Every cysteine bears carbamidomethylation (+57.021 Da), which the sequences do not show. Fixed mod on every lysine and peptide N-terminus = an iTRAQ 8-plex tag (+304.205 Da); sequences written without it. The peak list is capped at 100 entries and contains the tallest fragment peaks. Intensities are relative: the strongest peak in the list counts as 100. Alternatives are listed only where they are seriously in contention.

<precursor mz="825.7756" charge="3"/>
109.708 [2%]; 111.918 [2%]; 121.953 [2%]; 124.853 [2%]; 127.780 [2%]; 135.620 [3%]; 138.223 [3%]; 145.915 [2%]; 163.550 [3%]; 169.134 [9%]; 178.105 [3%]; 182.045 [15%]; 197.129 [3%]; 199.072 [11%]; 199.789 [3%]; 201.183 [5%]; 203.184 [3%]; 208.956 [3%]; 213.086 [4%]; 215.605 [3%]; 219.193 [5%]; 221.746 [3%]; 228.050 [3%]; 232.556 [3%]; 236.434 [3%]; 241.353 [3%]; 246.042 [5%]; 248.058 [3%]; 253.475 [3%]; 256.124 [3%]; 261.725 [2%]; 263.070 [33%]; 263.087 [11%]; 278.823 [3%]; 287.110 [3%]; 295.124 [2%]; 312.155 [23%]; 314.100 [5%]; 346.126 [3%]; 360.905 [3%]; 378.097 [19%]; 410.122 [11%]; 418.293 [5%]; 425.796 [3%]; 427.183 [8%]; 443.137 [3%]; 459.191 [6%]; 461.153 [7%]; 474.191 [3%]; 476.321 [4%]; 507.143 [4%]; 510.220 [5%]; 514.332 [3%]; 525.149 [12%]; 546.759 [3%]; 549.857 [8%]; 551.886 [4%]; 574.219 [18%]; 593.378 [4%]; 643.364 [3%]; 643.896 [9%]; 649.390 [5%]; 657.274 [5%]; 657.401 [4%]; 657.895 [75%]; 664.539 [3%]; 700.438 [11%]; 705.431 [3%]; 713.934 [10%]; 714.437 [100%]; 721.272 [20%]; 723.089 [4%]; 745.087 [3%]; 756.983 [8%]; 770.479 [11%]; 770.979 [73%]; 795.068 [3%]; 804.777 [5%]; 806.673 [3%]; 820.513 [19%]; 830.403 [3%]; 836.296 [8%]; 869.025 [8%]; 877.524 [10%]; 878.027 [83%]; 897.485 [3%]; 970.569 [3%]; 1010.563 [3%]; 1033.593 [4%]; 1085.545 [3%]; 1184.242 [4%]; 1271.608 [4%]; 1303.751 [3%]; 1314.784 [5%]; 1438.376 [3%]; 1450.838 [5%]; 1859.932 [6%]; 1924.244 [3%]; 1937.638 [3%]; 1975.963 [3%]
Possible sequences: {"LKTFSELLVDPVDM[Oxidation]DE": "99%"}
Mods: oxidation on M14
Calculated monoisotopic mass: 2474.3076 Da
Cleavages seen: 13 of 15
Neutral mass: 2474.305 Da
Ions assigned: b7^2 at 714.437; b10^2 at 878.027; b6^2 at 657.895; b8^2 at 770.979; int DM[Oxidation] at 263.070; int VDP at 312.155; y6 at 721.272; b9^2 at 820.513; int DM[Oxidation]D at 378.097; int PVDM[Oxidation]D at 574.219; y4 at 525.149; y2 at 263.087; y3 at 410.122; int PV-28 at 169.134; b10-18^2 at 869.025; y7 at 836.296; b4^2 at 549.857; int DPVD at 427.183; y4-64 at 461.153; int PVDM[Oxidation] at 459.191; b6 at 1314.784; b1 at 418.293; y6-64 at 657.274; b6-17^2 at 649.390; int DP at 213.086; b5^2 at 593.378; b13^2 at 1033.593; b3^2 at 476.321; y4-18 at 507.143; b7-18^2 at 705.431; y3-64 at 346.126; b2^2 at 425.796; int PV at 197.129

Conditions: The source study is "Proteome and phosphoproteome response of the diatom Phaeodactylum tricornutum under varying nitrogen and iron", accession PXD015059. Sample from Phaeodactylum tricornutum. Recorded for this sample: material: cells; fraction: fraction 1. Recorded on LTQ Orbitrap Velos.